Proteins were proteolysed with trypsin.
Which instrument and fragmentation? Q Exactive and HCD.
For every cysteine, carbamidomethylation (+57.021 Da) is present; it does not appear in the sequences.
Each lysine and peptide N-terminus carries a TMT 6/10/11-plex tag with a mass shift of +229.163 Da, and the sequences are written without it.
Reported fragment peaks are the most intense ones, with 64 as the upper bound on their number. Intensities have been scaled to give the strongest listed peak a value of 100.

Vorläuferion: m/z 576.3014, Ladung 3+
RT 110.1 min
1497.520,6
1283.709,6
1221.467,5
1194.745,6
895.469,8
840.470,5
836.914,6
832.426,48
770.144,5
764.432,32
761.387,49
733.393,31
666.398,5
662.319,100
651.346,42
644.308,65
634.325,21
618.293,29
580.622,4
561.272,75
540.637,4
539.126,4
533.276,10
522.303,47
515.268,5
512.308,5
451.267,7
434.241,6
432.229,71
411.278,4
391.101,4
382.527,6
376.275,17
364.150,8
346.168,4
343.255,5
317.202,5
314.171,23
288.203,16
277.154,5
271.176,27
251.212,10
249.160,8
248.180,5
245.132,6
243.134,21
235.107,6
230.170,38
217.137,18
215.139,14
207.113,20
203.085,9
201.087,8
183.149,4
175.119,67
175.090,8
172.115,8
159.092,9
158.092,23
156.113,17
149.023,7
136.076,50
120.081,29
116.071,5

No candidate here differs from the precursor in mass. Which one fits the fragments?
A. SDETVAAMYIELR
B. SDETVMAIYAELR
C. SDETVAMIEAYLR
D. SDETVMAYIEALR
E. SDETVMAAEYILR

It's C: SDETVAMIEAYLR. Matched b and y ions per candidate: 9 for A, 9 for B, 13 for C, 8 for D and 8 for E.

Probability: 99%
Peak labels: Imm-Y at 136.076; y1-NH3 at 158.092; AM-CO internal at 175.090; y1 at 175.119; EA internal at 201.087; AM internal at 203.085; AY-CO internal at 207.113; IE-CO internal at 215.139; MI-CO internal at 217.137; cleaved tag at 230.170; AY internal at 235.107; IE internal at 243.134; MI internal at 245.132; YL-CO internal at 249.160; y2-NH3 at 271.176; YL internal at 277.154; y2 at 288.203; IEA internal at 314.171; b1 at 317.202; EAY internal at 364.150; b2 at 432.229; y3-NH3 at 434.241; y3 at 451.267; y4 at 522.303; a3 at 533.276; b3 at 561.272; y5-NH3 at 634.325; b4-H2O at 644.308; y5 at 651.346; b4 at 662.319; a5 at 733.393; b5 at 761.387; y6 at 764.432; b6 at 832.426; y7 at 895.469